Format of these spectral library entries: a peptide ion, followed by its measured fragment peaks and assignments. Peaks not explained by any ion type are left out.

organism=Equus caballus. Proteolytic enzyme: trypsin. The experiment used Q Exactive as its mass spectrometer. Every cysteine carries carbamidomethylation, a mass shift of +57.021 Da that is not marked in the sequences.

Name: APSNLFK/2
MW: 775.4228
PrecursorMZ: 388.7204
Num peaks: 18
120.081 86 imm(F)
129.103 100 y(1)-H2O
130.087 52 y(1)-NH3
141.102 38 a(2)
147.113 64 y(1)
169.097 15 b(2)
228.134 8 a(3)
276.170 6 y(2)-H2O
281.125 13 int(PSN-H2O)
294.182 46 y(2)
299.135 40 int(PSN)
315.166 42 int(SNL)
353.201 43 y(6)²⁺
407.265 10 y(3)
412.220 24 int(PSNL)
521.309 12 y(4)
608.341 68 y(5)
705.394 12 y(6)
P(correct): 0.99